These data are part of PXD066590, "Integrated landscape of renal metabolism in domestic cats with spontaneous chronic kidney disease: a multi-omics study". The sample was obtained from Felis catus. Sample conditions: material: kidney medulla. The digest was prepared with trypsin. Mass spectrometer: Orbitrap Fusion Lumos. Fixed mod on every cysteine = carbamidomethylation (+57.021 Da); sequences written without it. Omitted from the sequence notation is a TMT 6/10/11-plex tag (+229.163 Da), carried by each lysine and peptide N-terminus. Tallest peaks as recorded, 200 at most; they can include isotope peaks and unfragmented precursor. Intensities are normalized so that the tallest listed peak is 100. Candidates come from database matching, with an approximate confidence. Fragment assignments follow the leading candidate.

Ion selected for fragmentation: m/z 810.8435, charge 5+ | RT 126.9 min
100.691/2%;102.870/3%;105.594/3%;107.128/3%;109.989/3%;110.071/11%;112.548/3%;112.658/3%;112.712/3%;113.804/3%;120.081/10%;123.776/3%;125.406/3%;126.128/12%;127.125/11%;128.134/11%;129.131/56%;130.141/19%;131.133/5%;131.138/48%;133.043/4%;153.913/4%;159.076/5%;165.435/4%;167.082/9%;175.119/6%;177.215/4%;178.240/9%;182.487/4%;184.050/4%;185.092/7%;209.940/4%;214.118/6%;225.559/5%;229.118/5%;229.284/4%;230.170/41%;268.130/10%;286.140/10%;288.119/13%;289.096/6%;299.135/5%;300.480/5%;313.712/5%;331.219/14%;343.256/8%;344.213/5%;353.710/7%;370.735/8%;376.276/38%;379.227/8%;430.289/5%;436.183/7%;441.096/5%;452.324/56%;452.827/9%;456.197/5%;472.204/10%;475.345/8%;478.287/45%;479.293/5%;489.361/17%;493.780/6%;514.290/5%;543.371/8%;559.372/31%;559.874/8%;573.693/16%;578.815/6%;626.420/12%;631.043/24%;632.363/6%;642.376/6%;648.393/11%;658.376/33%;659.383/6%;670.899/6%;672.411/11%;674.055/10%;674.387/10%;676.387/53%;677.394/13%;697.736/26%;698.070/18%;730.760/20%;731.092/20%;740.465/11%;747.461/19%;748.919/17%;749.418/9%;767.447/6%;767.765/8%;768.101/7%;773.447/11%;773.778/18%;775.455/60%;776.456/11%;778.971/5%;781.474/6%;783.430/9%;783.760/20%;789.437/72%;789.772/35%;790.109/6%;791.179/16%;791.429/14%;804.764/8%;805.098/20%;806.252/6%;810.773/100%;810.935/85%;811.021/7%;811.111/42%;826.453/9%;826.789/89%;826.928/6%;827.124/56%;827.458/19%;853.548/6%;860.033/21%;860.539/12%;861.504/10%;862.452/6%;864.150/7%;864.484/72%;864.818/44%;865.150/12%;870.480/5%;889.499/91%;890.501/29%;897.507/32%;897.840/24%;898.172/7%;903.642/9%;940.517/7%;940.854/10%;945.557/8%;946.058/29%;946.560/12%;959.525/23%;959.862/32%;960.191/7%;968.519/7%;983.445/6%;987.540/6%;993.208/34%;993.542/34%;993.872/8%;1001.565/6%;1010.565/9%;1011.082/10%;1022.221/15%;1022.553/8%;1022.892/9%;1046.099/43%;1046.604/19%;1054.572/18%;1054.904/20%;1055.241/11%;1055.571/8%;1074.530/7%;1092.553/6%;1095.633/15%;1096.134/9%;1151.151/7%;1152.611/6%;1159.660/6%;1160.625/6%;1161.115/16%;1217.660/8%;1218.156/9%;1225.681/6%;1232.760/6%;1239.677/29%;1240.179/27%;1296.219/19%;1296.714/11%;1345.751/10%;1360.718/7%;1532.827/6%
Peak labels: imm(F) 120.08, tag reporter 126.13, tag reporter 127.13, tag reporter 128.13, tag reporter 129.13, tag reporter 130.14, tag reporter 131.13, tag reporter 131.14, imm(C(cam)) 133.04, int(TG) 159.08, int(PS-H2O) 167.08, int(PS) 185.09, int(VN) 214.12, int(EV) 229.12, cleaved tag 230.17, int(PST-H2O) 268.13, int(PST) 286.14, int(TGE) 288.12, int(CQ) 289.10, int(NPS) 299.14, b_1 331.22, y_1 376.28, y_4++ 452.32, y_4++ isotope 452.83, int(PSTGE) 472.20, y_2 475.35, b_2 478.29, b_2 isotope 479.29, y_6++ 559.37, y_6++ isotope 559.87, y_9+++ 573.69, y_11+++ 631.04, a_4 648.39, b_4-H2O 658.38, b_4-H2O isotope 659.38, y_12+++ 674.06, y_12+++ isotope 674.39, b_4 676.39, b_4 isotope 677.39, y_13+++ 697.74, y_13+++ isotope 698.07, y_14+++ 730.76, y_14+++ isotope 731.09, a_5 747.46, y_15+++ 773.45, y_15+++ isotope 773.78, b_5 775.46, b_5 isotope 776.46, y_16+++ 826.79, y_16+++ isotope 827.12, y_16+++ 2nd isotope 827.46, y_9++ 860.03, y_9++ isotope 860.54, a_6 861.50, y_17+++ 864.48, y_17+++ isotope 864.82, y_17+++ 2nd isotope 865.15, b_6 889.50, b_6 isotope 890.50, y_18+++ 897.51, y_18+++ isotope 897.84, y_18+++ 2nd isotope 898.17, y_4 903.64, y_19+++ 940.52, y_19+++ isotope 940.85, y_11++ 946.06, y_11++ isotope 946.56, y_20+++ 959.53, y_20+++ isotope 959.86, y_20+++ 2nd isotope 960.19, y_21+++ 993.21, y_21+++ isotope 993.54, y_21+++ 2nd isotope 993.87, y_22+++ 1022.22, y_22+++ isotope 1022.55, y_22+++ 2nd isotope 1022.89, y_13++ 1046.10, y_13++ isotope 1046.60, y_23+++ 1054.57, y_23+++ isotope 1054.90, y_23+++ 2nd isotope 1055.24, y_23+++ 3rd isotope 1055.57, y_14++ 1095.63, y_14++ isotope 1096.13, y_15-NH3++ 1151.15, y_15++ 1159.66, y_7 1232.76, y_16++ 1239.68, y_16++ isotope 1240.18, y_17++ 1296.22, y_17++ isotope 1296.71, y_18++ 1345.75, y_22++ 1532.83
Ranking:
#1 TFPTVNPSTGEVICQVAEGDKEDVDKAVK (99%)
Modifications: only the fixed ones
Formula: C166[13C]16H297N39[15N]4O57S
Intensity explained: 68%
From protein: Aldehyde dehydrogenase domain-containing protein (ALDH2, A0ABI8ADG5)
Taxon: Felis catus
Precursor neutral mass: 4049.181 Da